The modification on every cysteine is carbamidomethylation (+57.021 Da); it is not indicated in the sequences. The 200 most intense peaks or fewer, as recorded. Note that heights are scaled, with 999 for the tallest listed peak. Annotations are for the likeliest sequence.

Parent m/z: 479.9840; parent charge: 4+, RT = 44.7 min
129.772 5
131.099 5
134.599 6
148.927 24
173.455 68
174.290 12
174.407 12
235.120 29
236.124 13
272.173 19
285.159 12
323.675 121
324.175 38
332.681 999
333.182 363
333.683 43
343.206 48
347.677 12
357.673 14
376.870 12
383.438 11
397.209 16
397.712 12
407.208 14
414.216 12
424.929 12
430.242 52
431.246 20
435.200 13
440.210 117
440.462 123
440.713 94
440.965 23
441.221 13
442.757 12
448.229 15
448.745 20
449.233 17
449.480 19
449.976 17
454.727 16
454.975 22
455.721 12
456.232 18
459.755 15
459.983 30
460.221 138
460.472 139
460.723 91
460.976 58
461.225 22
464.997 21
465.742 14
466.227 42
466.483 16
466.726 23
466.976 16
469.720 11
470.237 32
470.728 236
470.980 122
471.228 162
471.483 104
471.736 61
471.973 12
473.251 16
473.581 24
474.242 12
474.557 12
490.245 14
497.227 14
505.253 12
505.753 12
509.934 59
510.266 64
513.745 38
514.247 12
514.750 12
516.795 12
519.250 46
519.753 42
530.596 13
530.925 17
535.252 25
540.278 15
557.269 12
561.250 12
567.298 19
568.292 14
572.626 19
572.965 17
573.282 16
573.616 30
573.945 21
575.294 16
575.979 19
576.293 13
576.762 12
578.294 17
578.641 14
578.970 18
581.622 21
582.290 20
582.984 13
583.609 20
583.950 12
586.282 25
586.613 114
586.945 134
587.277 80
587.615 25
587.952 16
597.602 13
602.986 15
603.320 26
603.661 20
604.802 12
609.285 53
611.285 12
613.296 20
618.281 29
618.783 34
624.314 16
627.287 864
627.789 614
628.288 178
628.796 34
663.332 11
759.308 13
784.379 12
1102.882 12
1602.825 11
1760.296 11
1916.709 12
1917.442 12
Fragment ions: 343.21 = y3+; 430.24 = y4+; 567.30 = y5+; 332.68 = y6++; 490.25 = y9++; 575.29 = y11++; 530.60 = y15+++; 573.62 = y16+++; 469.72 = b9++; 519.25 = b10++; 627.29 = b12++; 323.68 = y6-H2O++; 618.28 = b12-H2O++; 235.12 = int PH; 324.18 = y6-H2O++ isotope; 333.18 = y6++ isotope; 333.68 = y6++ 2nd isotope; 431.25 = y4+ isotope; 519.75 = b10++ isotope; 618.78 = b12-H2O++ isotope; 627.79 = b12++ isotope; 628.29 = b12++ 2nd isotope; 628.80 = b12++ 3rd isotope
Leading candidate: TPESSHEGLVTDPHSPAR
Assignment confidence: 0.99
PTMs: none; Molecular formula: C80H125N25O30; Calculated mass: 1915.9024 Da; Mass error: +2.3 ppm; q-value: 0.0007; Order not shown by the fragments: T1-P2, S4-E7, G8-L9, T11-D12, P16-R18

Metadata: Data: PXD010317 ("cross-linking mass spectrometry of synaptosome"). Organism of origin: Mus musculus. Sample details: run type: fraction series; strain: C57BL/6; material: cerebellum; extract: synaptosome fraction; treatment: DSSO cross-linking; fraction: SCX fraction 18. Digested with trypsin. Run on LTQ Orbitrap Elite, fragmented with CID.